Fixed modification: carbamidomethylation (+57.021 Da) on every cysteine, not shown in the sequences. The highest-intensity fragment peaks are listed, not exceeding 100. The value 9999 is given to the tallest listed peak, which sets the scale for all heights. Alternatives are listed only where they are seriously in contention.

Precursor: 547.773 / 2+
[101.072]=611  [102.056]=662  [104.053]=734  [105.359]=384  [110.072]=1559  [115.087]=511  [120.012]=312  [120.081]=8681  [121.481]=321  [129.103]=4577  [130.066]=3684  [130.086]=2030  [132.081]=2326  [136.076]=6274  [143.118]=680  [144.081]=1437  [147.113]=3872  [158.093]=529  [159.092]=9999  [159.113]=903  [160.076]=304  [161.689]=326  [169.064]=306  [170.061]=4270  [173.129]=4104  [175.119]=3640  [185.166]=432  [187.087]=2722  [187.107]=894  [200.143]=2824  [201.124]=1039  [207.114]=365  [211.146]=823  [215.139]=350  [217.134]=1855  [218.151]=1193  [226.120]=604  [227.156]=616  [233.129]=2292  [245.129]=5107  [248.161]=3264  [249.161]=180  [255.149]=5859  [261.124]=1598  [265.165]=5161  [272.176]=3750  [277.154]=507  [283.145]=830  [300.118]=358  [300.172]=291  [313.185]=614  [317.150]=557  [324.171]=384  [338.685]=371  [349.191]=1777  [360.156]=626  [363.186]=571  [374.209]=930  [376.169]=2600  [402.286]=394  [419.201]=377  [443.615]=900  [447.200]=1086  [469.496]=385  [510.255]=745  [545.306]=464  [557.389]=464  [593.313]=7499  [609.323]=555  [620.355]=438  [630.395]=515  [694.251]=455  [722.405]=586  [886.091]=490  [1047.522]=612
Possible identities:
1) WLSDPFMAK, confident, 99%
Modifications: none | Theoretical neutral mass: 1093.5267 Da | Measured neutral mass: 1093.531 Da | Stretches of unproven order: W1-L2, S3-D4, P5-F6
Interpreted peaks: immonium M = 104.053 | immonium F = 120.081 | y1-H2O = 129.103 | y1-NH3 = 130.086 | y1 = 147.113 | immonium W = 159.092 | y2-NH3 = 201.124 | y2 = 218.151 | a2 = 272.176 | int SDP = 300.118 | b2 = 300.172 | y3 = 349.191 | int DPF = 360.156 | int PFM = 376.169 | y5 = 593.313

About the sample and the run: Enzyme: trypsin. Instrument of acquisition: Q Exactive.